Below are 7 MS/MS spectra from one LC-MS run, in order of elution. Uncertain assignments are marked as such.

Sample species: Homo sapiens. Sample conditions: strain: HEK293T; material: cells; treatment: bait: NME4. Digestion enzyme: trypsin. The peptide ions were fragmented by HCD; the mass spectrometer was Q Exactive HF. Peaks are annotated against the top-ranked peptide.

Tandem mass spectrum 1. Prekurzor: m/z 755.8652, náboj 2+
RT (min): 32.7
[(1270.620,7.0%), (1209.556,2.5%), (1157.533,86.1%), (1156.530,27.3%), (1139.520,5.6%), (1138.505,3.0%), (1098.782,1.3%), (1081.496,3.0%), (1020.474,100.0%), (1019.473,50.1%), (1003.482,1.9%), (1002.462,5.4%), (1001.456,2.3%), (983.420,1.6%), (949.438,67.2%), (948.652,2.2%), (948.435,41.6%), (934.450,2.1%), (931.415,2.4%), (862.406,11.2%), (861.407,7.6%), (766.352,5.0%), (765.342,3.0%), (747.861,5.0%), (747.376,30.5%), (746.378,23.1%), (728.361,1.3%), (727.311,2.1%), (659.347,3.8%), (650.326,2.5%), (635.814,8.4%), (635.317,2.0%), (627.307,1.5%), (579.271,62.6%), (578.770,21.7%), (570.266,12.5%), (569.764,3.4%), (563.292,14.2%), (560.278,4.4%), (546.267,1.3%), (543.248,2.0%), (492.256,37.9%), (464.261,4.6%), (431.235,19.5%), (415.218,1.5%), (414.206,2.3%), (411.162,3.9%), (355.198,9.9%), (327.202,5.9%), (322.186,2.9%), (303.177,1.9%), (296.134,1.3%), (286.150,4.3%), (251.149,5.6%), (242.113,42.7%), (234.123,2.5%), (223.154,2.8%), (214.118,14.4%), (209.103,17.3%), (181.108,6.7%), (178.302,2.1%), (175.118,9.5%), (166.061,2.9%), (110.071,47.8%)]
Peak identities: 175.118 y1, 303.177 y2, 431.235 y4, 560.278 y5, 659.347 y6, 746.378 y7, 861.407 y8, 948.435 y9, 1019.473 y10, 1156.530 y11, 578.770 y11++, 635.317 y12++, 242.113 b2, 355.198 b3, 492.256 b4, 563.292 b5, 650.326 b6, 286.150 y2-NH3, 414.206 y4-NH3, 543.248 y5-NH3, 728.361 y7-H2O, 931.415 y9-NH3, 1001.456 y10-H2O, 569.764 y11-H2O++, 546.267 b5-NH3, 214.118 a2, 327.202 a3, 464.261 a4, 181.108 internal HA-CO, 209.103 internal HA, 223.154 internal IH-CO, 251.149 internal IH, 296.134 internal HAS, 322.186 internal IHA, 411.162 internal HASD, 110.071 Imm-H
Top candidate: (fo)-NVIHASDSVEGAQR (prob. 0.85)
Elemental formula: C61H99N21O24 | Protein match: Nucleoside diphosphate kinase, mitochondrial (NME4, O00746) | Location: 148-161

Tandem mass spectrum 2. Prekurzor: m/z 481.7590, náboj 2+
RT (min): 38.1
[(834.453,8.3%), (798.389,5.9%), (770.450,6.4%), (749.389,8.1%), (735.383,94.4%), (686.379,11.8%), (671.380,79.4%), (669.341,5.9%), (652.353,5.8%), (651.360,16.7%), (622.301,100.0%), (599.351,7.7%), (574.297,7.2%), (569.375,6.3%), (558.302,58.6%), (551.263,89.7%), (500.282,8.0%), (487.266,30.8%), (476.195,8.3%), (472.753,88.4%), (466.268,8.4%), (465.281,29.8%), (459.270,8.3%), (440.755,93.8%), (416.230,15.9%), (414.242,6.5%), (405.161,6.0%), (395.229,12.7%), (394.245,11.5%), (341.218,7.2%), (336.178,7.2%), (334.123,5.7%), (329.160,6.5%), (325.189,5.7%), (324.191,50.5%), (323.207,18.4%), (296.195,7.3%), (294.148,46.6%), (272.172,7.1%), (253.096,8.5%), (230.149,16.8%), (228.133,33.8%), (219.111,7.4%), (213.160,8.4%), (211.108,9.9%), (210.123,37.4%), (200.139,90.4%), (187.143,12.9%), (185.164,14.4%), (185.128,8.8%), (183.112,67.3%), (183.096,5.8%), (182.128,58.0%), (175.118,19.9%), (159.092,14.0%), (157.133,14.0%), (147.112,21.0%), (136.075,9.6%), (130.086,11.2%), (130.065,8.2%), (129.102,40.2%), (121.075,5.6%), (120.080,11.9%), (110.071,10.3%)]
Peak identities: 147.112 y1, 294.148 y2, 551.263 y4, 622.301 y5, 735.383 y6, 834.453 y7, 228.133 b2, 341.218 b3, 129.102 y1-H2O, 130.086 y1-NH3, 230.149 y2-CH4SO, 416.230 y3-CH4SO, 487.266 y4-CH4SO, 558.302 y5-CH4SO, 770.450 y7-CH4SO, 210.123 b2-H2O, 211.108 b2-NH3, 323.207 b3-H2O, 324.191 b3-NH3, 394.245 b4-H2O, 395.229 b4-NH3, 465.281 b5-H2O, 466.268 b5-NH3, 651.360 b6-H2O, 798.389 b7-H2O, 200.139 a2, 472.753 parent-H2O++, 157.133 internal LA-CO, 185.128 internal LA, 185.164 internal VL-CO, 213.160 internal VL, 329.160 internal AAW, 334.123 internal WM(ox), 405.161 internal AWM(ox), 476.195 internal AAWM(ox), 159.092 Imm-W
Top candidate: QVLAAWM(ox)K (prob. 0.99)
Elemental formula: C44H71N11O11S | Protein match: 5'-nucleotidase domain-containing protein 2 (NT5DC2, Q9H857) | Location: 421-428

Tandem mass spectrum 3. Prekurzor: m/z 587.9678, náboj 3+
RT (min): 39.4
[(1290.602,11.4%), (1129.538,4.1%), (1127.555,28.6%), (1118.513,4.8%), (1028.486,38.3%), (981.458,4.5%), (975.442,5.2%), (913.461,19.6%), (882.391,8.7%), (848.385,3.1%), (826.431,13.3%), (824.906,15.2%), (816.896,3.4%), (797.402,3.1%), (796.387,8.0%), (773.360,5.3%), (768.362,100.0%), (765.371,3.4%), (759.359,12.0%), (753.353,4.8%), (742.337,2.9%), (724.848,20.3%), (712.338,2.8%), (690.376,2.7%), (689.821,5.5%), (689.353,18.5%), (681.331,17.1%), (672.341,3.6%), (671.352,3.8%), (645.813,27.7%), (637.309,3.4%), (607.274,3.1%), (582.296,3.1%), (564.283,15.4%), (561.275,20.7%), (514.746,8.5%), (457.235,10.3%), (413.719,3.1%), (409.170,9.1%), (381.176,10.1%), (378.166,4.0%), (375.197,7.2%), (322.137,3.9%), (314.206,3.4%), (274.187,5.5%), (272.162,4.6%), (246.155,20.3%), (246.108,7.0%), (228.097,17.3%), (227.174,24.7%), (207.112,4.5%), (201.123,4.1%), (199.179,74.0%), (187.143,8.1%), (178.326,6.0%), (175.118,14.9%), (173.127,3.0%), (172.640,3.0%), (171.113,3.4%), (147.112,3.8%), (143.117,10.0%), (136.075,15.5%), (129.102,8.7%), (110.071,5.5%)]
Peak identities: 175.118 y1, 246.155 y2, 375.197 y3, 561.275 y4, 826.431 y6, 413.719 y6++, 913.461 y7, 457.235 y7++, 1028.486 y8, 514.746 y8++, 1127.555 y9, 564.283 y9++, 645.813 y10++, 681.331 y11++, 724.848 y12++, 768.362 y13++, 824.906 y14++, 227.174 b2, 314.206 b3, 672.341 y5-NH3, 759.359 y13-H2O++, 199.179 a2, 582.296 parent-NH3+++, 173.127 internal LS-CO, 201.123 internal LS, 228.097 internal SSA-H2O, 246.108 internal SSA, 322.137 internal SAY, 378.166 internal YVD, 409.170 internal SSAY, 110.071 Imm-H, 136.075 Imm-Y
Top candidate: LLSSAYVDSHKWEAR (prob. 0.99)
Elemental formula: C79H120N22O24 | Protein match: Small ribosomal subunit protein mS27 (MRPS27, Q92552) | Location: 29-43

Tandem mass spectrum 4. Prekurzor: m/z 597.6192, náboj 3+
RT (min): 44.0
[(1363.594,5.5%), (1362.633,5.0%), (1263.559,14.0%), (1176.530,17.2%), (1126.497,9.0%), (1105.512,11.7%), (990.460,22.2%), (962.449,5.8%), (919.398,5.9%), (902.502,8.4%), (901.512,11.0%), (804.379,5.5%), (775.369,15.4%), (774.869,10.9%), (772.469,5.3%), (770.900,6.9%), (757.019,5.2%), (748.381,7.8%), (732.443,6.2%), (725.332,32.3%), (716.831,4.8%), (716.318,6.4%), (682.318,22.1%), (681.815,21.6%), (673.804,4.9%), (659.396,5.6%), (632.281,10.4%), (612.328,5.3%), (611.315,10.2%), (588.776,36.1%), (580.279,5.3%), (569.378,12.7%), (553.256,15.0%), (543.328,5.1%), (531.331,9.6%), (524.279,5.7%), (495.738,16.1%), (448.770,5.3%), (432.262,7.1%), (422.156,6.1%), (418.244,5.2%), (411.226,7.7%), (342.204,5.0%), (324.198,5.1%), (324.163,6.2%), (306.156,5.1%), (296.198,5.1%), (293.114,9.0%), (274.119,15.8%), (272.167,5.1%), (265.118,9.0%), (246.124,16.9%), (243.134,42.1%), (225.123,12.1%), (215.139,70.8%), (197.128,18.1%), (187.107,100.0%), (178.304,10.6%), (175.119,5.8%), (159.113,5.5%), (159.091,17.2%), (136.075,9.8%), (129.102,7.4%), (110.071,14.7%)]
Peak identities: 187.107 y2, 324.163 y3, 524.279 y5, 611.315 y6, 306.156 y6++, 748.381 y7, 990.460 y10, 495.738 y10++, 1105.512 y11, 553.256 y11++, 1176.530 y12, 588.776 y12++, 1362.633 y13, 681.815 y13++, 725.332 y14++, 774.869 y15++, 243.134 b2, 342.204 b3, 716.318 y14-H2O++, 225.123 b2-H2O, 324.198 b3-H2O, 411.226 b4-H2O, 215.139 a2, 246.124 internal SW-CO, 274.119 internal SW, 110.071 Imm-H, 159.091 Imm-W, 682.318 y13++ M+1, 775.369 y15++ M+1
Top candidate: ELVSWADGGQHSSIHPA (prob. 0.99)
Elemental formula: C78H115N23O26 | Protein match: Nucleoside diphosphate kinase, mitochondrial (NME4, O00746) | Location: 171-187

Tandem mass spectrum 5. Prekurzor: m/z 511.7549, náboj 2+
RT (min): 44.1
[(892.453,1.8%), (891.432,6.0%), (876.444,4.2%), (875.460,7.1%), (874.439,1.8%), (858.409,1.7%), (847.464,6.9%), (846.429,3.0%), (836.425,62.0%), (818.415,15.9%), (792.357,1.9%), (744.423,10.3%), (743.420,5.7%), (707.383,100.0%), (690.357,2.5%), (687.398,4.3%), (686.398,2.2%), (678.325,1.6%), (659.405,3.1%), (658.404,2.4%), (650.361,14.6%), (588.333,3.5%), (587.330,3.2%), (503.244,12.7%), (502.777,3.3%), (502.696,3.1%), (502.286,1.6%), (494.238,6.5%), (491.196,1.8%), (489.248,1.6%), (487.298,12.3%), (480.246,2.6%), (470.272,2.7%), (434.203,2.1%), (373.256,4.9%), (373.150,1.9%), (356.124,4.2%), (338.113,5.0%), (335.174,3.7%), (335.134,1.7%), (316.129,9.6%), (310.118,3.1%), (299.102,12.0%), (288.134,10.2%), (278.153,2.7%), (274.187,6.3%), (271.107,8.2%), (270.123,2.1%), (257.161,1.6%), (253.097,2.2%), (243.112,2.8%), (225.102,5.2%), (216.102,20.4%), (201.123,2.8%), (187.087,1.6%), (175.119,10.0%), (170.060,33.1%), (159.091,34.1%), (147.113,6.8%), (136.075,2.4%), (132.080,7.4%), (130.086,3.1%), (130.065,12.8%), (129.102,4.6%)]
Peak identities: 175.119 y1, 274.187 y2, 373.256 y3, 487.298 y4, 650.361 y5, 707.383 y6, 836.425 y7, 316.129 b2, 373.150 b3, 257.161 y2-NH3, 470.272 y4-NH3, 690.357 y6-NH3, 818.415 y7-H2O, 288.134 a2, 503.244 parent-NH3++, 335.134 internal GYN, 434.203 internal GYNV, 136.075 Imm-Y, 159.091 Imm-W
Top candidate: WEGYNVVR (prob. 0.99)
Elemental formula: C47H67N13O13 | Protein match: Nucleoside diphosphate kinase, mitochondrial (NME4, O00746) | Location: 111-118

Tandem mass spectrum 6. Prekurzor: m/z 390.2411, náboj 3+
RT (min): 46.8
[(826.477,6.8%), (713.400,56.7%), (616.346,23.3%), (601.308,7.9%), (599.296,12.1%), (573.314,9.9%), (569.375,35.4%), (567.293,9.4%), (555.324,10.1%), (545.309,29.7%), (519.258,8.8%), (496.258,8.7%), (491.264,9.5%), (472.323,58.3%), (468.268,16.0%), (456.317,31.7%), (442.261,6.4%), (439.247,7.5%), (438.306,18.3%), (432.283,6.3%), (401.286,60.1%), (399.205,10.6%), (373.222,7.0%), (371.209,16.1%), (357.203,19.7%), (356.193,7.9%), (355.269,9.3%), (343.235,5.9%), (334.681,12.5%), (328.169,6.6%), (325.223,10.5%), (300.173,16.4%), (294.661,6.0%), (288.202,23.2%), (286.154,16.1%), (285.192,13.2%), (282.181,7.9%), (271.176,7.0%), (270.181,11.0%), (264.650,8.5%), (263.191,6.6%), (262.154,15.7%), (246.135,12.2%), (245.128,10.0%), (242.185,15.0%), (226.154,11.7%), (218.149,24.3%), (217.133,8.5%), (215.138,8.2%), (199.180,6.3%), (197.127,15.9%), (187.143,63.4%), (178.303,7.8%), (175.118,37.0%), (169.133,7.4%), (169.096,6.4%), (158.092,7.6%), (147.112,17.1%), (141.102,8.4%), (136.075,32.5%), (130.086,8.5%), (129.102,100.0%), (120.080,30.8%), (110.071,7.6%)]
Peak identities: 147.112 y1, 218.149 y2, 545.309 y5, 616.346 y6, 713.400 y7, 357.203 y7++, 826.477 y8, 215.138 b2, 343.235 b3, 456.317 b4, 129.102 y1-H2O, 130.086 y1-NH3, 197.127 b2-H2O, 325.223 b3-H2O, 438.306 b4-H2O, 187.143 a2, 282.181 internal IPA, 328.169 internal MT(-h2o)I, 355.269 internal LKI, 399.205 internal AMT(-h2o)I, 496.258 internal PAMT(-h2o)I, 567.293 internal PAMT(-h2o)IA
Top candidate: TLKIPAMT(-h2o)IAK (prob. 0.65)

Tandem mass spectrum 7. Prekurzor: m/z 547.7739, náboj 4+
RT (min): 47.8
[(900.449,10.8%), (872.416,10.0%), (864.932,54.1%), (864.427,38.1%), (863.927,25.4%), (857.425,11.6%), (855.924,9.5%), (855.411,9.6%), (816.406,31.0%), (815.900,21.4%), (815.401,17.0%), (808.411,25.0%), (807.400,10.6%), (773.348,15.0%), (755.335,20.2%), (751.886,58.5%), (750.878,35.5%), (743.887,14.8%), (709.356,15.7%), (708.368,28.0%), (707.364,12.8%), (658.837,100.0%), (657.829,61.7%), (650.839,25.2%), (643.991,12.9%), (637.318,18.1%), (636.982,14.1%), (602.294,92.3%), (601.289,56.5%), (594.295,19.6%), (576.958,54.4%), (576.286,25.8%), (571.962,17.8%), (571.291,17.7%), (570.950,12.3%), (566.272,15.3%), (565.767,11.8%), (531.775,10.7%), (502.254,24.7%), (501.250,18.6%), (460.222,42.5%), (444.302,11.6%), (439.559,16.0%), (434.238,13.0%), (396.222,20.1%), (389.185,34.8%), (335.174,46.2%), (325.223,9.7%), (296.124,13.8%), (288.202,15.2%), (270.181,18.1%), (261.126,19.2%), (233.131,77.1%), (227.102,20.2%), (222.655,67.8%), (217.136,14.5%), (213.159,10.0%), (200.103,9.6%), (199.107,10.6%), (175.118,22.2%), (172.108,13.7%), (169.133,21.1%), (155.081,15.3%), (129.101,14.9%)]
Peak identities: 175.118 y1, 444.302 y3, 222.655 y3++, 502.254 y7++, 335.174 y7+++, 602.294 y9++, 658.837 y10++, 439.559 y10+++, 708.368 y11++, 751.886 y12++, 816.406 y13++, 864.932 y14++, 576.958 y14+++, 900.449 y15++, 261.126 b2, 389.185 b3, 460.222 b4, 773.348 b7, 872.416 b8, 807.400 y13-H2O++, 855.924 y14-H2O++, 396.222 b4-CH4SO, 755.335 b7-H2O, 808.411 b8-CH4SO, 233.131 a2, 531.775 parent-CH4SO++++, 172.108 internal QA-CO, 199.107 internal PE-CO, 200.103 internal QA, 213.159 internal VL, 227.102 internal PE
Top candidate: M(ox)LQAPESVLAEH(ox)YQDLRR (prob. 0.70)